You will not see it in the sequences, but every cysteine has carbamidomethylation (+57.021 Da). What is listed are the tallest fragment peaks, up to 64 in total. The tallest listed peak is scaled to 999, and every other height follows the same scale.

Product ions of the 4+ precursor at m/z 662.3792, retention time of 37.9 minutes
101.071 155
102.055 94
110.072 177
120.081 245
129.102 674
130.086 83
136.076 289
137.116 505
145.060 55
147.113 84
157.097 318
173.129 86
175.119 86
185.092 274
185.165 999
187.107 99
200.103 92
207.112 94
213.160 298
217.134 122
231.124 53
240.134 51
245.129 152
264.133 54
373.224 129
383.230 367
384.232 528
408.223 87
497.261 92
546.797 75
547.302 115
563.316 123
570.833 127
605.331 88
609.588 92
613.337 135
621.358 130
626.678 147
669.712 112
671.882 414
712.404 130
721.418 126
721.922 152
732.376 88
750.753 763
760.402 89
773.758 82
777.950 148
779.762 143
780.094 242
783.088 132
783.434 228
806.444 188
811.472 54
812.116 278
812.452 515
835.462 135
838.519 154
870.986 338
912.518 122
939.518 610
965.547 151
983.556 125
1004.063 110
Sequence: VIPSPFKHADIVTTTTHKTLRGAR (99%)
PTMs: none | Calculated mass: 2645.4766 Da | Precursor error: +4.2 ppm | Cleavages seen: 12 of 23 | Protein: Serine hydroxymethyltransferase, mitochondrial (SHMT2, P34897) | Protein's organism: Homo sapiens
Annotation: 110.072 = Imm-H; 120.081 = Imm-F; 157.097 = int(PS-CO); 175.119 = y1+; 185.092 = int(PS); 185.165 = a2+; 213.160 = b2+; 217.134 = int(PF-CO); 245.129 = int(PF); 373.224 = int(PFK); 546.797 = b10++; 570.833 = y10++; 621.358 = y11++; 626.678 = y17+++; 671.882 = y12++; 712.404 = y13-H2O++; 721.418 = y13++; 721.922 = y13++ iso1; 750.753 = y20+++; 777.950 = y14++; 779.762 = y21+++; 780.094 = y21+++ iso1; 812.116 = y22+++; 812.452 = y22+++ iso1; 835.462 = y15++; 870.986 = y16++; 939.518 = y17++

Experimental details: The sample was prepared from Homo sapiens. The sample: strain: MCF-7; material: cell lysate; method: SILAC, Q Exactive; silac pair: MCF-7 vs MCF-7 control. Peptides were generated by digestion with trypsin. Method used for fragmentation: HCD.